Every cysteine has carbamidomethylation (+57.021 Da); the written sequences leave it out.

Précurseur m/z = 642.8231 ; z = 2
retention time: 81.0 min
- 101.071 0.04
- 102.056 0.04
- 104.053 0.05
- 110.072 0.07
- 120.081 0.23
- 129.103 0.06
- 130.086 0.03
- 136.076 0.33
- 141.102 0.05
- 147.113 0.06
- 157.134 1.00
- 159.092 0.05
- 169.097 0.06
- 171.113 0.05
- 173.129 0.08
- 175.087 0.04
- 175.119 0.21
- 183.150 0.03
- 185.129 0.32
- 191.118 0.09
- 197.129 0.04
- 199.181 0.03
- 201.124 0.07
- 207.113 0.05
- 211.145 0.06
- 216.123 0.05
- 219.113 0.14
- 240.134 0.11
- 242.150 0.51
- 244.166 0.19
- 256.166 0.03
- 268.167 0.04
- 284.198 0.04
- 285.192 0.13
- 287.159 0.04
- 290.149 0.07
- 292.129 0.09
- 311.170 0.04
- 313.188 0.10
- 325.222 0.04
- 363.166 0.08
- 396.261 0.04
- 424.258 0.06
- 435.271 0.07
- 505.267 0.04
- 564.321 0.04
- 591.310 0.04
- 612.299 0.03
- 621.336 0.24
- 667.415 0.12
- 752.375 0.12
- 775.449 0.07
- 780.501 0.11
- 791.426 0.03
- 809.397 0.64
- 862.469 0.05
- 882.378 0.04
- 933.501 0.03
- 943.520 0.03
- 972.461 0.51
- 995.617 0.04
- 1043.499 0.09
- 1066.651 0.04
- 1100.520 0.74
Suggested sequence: AIGAYGMGEFLR
Confidence in the match: confident, 99%
Monoisotopic mass: 1283.6332 Da; Explained intensity: 68%; Bonds covered: 8 of 11; Measured neutral mass: 1283.632 Da; Order not fixed by the main ion series: A1-I2, G8-E9, F10-L11
Fragment assignments:
102.056	immonium E
104.053	immonium M
120.081	immonium F
136.076	immonium Y
157.134	a2
171.113	int IG
175.119	y1
185.129	b2
242.150	b3
285.192	a4
292.129	int GAY
313.188	b4
435.271	y3
621.336	y5
752.375	y6
809.397	y7
972.461	y8
1043.499	y9
1100.520	y10

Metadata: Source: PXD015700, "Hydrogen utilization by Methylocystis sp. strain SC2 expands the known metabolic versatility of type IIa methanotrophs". The origin of the sample is Methylocystis hydrogenophila. The sample: strain: SC2; material: cells. Proteins were subjected to digestion with trypsin. The instrument used was Q Exactive.